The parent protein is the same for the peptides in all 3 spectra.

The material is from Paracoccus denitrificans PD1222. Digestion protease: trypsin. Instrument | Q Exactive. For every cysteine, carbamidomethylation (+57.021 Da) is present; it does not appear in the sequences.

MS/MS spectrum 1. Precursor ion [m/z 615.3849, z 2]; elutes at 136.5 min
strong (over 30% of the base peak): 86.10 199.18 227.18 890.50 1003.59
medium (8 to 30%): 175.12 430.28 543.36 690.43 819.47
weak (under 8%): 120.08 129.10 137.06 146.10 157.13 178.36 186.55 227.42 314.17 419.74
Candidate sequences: {"LLLAEFLALAR": "near certain"}
Fragment annotation:
ion	m/z
y1	175.12
y4	430.28
y5	543.36
y6	690.43
y7	819.47
y8	890.50
y9	1003.59
b2	227.18
a2	199.18
int LAE	314.17
imm L/I	86.10
imm F	120.08

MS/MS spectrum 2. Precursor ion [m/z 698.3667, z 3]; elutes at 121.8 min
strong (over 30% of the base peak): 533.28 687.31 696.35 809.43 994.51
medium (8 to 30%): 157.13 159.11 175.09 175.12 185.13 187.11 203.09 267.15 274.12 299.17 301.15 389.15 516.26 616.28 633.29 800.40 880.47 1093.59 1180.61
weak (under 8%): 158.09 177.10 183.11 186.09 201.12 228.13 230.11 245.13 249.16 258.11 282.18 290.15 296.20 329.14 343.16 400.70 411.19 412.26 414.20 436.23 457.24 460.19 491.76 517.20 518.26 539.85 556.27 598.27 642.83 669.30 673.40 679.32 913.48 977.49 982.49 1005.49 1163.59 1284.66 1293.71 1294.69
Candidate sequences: {"MAADAGVAILSVNALYPFNR": "near certain"}
Fragment annotation:
ion	m/z
y1	175.12
y3	436.23
y4	533.28
y4++	267.15
y5	696.35
y6	809.43
y7	880.47
y8	994.51
y9	1093.59
y10	1180.61
y11	1293.71
b2	203.09
b3	274.12
b4	389.15
b5	460.19
b6	517.20
b7	616.28
b8	687.31
b9	800.40
b10	913.48
b14	1284.66
y1-NH3	158.09
y4-NH3	516.26
y5-NH3	679.32
y8-NH3	977.49
y10-NH3	1163.59
b7-H2O	598.27
b8-H2O	669.30
b11-H2O	982.49
a2	175.09
int AI-CO	157.13
int SV-CO	159.11
int LS-H2O	183.11
int AI	185.13
int NA	186.09
int SV	187.11
int LS	201.12
int AGV	228.13
int PF	245.13
int AAD	258.11
int NAL	299.17
int SVN	301.15
int AADA	329.14
int DAGV	343.16

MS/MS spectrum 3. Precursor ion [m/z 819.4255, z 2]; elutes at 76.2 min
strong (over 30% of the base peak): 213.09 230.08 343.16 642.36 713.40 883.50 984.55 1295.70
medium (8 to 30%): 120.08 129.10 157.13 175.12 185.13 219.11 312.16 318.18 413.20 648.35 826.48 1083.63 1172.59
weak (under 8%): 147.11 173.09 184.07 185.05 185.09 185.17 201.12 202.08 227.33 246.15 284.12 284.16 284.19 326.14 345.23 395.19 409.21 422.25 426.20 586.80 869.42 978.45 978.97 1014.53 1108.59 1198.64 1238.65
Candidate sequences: {"NDLPDVTGLAPAEVAR": "near certain"}
Fragment annotation:
ion	m/z
y1	175.12
y2	246.15
y3	345.23
y6	642.36
y7	713.40
y8	826.48
y9	883.50
y10	984.55
y11	1083.63
y12	1198.64
y13	1295.70
y13++	648.35
b2	230.08
b3	343.16
b3-NH3	326.14
a2	202.08
int LA-CO	157.13
int PD-CO	185.09
int LA	185.13
int VT	201.12
int PD	213.09
int PDV	312.16
int PDVT	413.20

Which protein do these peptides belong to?
Xylose isomerase domain protein TIM barrel (Pden_1677, A1B2N0).

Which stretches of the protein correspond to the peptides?
LLLAEFLALAR (13-23), NDLPDVTGLAPAEVAR (34-49), MAADAGVAILSVNALYPFNR (50-69).

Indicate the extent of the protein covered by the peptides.
A total of 47 of 266 residues (18%).